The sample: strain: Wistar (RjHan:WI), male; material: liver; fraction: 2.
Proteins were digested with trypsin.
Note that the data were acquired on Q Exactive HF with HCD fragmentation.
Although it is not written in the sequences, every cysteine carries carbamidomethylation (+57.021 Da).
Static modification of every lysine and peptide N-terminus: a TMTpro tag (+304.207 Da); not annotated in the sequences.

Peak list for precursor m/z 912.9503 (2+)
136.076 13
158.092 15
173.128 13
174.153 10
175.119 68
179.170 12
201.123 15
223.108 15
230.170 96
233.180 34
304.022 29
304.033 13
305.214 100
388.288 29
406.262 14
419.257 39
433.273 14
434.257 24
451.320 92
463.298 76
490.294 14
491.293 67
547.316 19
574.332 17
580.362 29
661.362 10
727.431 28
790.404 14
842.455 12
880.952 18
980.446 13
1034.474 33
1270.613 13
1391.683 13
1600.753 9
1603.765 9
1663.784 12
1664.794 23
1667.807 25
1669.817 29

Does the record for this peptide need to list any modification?
Yes. To report: oxidation on M2.

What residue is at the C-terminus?
Lysine [K].

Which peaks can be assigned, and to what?
tag ion (305.214); y1 (451.320); a1 (463.298); b1 (491.293); b2-CH4SO (574.332); y2 (580.362); b3-CH4SO (661.362); y3 (727.431); b4-CH4SO (790.404); y4 (842.455); p-CH4SO(2+) (880.952); b6-CH4SO (1034.474); y8-CH4SO (1270.613)

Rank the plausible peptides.
WM(+15.99)SEEDFEK (prob. 99%)